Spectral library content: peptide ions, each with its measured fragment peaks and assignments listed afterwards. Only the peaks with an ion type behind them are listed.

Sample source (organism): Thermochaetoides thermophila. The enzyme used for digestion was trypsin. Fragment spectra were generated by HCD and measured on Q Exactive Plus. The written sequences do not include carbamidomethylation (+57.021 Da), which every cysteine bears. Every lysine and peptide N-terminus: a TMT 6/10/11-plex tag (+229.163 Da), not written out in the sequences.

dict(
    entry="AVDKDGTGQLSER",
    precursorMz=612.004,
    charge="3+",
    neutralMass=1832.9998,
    mass=np.array([962.452,847.425,830.456,767.402,765.922,757.424,756.922,722.915,722.414,717.872,665.870,660.358,606.004,601.843,573.330,522.806,515.301,494.296,473.291,436.781,400.274,301.206,273.211,230.170,175.118]),
    intensity=np.array([7,82,19,9,5,4,3,7,5,5,19,30,10,4,5,4,22,100,3,5,4,8,3,22,22]),
    annotation=["y9","y8","b12^2","y12^2","b11^2","b11-18^2 iso1","b11-18^2","b10^2 iso1","b10^2","y11^2","b9^2","y10^2","p-18^3","b8^2","b7^2","b6^2","b3","b5^2","internal-DK","b4^2","b2","b1","a1","whole tag","y1"]
)
Reliability: near certain, 99%

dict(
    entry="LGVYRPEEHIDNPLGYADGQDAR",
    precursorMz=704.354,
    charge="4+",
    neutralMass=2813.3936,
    mass=np.array([1162.543,1065.491,960.511,952.410,935.387,934.403,932.004,895.389,875.460,826.932,818.422,817.925,769.912,732.326,712.397,661.288,655.855,640.676,587.326,583.974,551.623,546.266,522.806,513.609,437.572,409.757,343.254,268.165,246.155,230.170,175.119,136.075,110.071]),
    intensity=np.array([4,8,8,85,3,2,3,17,4,100,16,8,30,27,8,21,39,2,13,23,54,22,3,23,7,2,3,2,19,6,6,11,5]),
    annotation=["y11","y10","b15^2","y9","y9-17","y9-18","b14^2","y8","b13^2","b12^2","b12-17^2","b12-18^2","b11^2","y7","b10^2","y6","b9^2","b15^3","b8^2","b13^3","b12^3","y5","b7^2","b11^3","b9^3","b5^2","b1","internal-PLG","y2","whole tag","y1","immonium Y","immonium H"]
)
Reliability: near certain, 99%

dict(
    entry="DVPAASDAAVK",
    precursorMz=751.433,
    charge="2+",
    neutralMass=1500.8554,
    mass=np.array([1157.670,1126.591,1058.602,1040.593,1027.524,999.529,961.548,956.487,890.513,885.449,819.476,770.421,742.429,732.445,683.391,655.398,617.417,612.354,584.357,579.339,546.380,541.317,529.805,513.227,475.343,444.264,442.191,416.269,376.274,345.196,240.134,230.169]),
    intensity=np.array([13,13,100,3,18,2,9,10,13,26,16,5,12,7,11,2,35,11,3,2,13,4,5,1,15,69,3,36,33,62,2,20]),
    annotation=["y10","b10","y9","y9-18","b9","a9","y8","b8","y7","b7","y6","b6","p-18^2","y5","b5","a5","y4","b4","a4","y10^2","y3","b3","y9^2","internal-PAASDA","y2","b2","internal-PAASD","a2","y1","b1","internal-PAA","whole tag"]
)
Reliability: near certain, 99%

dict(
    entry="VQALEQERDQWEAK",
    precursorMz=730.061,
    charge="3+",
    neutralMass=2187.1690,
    mass=np.array([1409.717,1144.587,1027.560,1005.517,987.510,930.473,921.963,921.467,906.954,898.526,890.492,873.468,871.437,866.445,857.942,857.438,830.926,774.384,770.460,762.435,724.389,724.055,713.878,709.863,649.848,641.418,592.330,581.313,576.354,558.343,528.332,457.296,447.311,376.274,329.237,301.242,230.169,159.091]),
    intensity=np.array([7,6,20,17,7,74,26,11,18,23,27,14,40,28,9,8,19,11,42,29,32,18,13,32,43,27,12,25,42,8,26,25,56,36,38,25,100,15]),
    annotation=["b10-17","y7-17","b7","y6","y6-18","y13^2","y13-17^2","y13-18^2","b13^2","b6","y5","y5-17","b12^2","y12^2","y12-18^2 iso1","y12-18^2","y11^2","y10^2","b5","y4","p-17^3","p-18^3","b10^2","y9^2","b9^2","b4","b8^2","y7^2","y3","y3-18","b3","b2","y2","y1","b1","a1","whole tag","immonium W"]
)
Reliability: near certain, 99%

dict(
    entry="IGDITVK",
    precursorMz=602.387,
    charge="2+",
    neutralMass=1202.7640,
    mass=np.array([861.523,828.502,810.489,804.500,800.506,787.475,729.433,711.425,701.436,689.474,628.384,600.390,593.385,576.390,515.301,475.343,400.274,376.274,343.253,315.258,230.169]),
    intensity=np.array([68,18,5,11,6,4,23,2,2,83,19,2,9,31,100,17,7,47,31,24,84]),
    annotation=["y6","b6","b6-18","y5","a6","y5-17","b5","b5-18","a5","y4","b4","a4","p-18^2","y3","b3","y2","b2","y1","b1","a1","whole tag"]
)
Reliability: near certain, 99%

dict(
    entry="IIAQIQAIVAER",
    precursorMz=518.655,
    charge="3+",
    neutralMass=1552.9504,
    mass=np.array([967.613,950.586,899.530,896.576,786.446,769.420,768.516,768.436,751.491,740.523,658.387,655.433,627.438,587.350,527.374,499.380,474.266,457.240,456.337,428.342,384.721,375.198,358.171,343.253,315.259,313.186,304.161,287.134,284.196,242.149,230.170,213.159,201.087,200.103,185.165,185.128,175.119,172.108,158.092,157.133,101.071]),
    intensity=np.array([4,1,7,3,34,15,21,3,2,3,61,100,9,30,41,1,30,2,23,1,6,14,4,9,3,3,3,2,2,6,2,1,1,5,1,2,10,1,1,2,6]),
    annotation=["b7","b7-17","y8","b6","y7","y7-17","b5","y7-18","b5-17","a5","y6","b4","a4","y5","b3","a3","y4","y4-17","b2","a2","y7-18^2","y3","y3-17","b1","a1","internal-IAQ","y2","y2-17","internal-AIV","internal-QI","whole tag","internal-IV","internal-AE","internal-AQ","internal-IV-28","internal-IA","y1","internal-AQ-28","y1-17","internal-IA-28","immonium Q"]
)
Reliability: near certain, 99%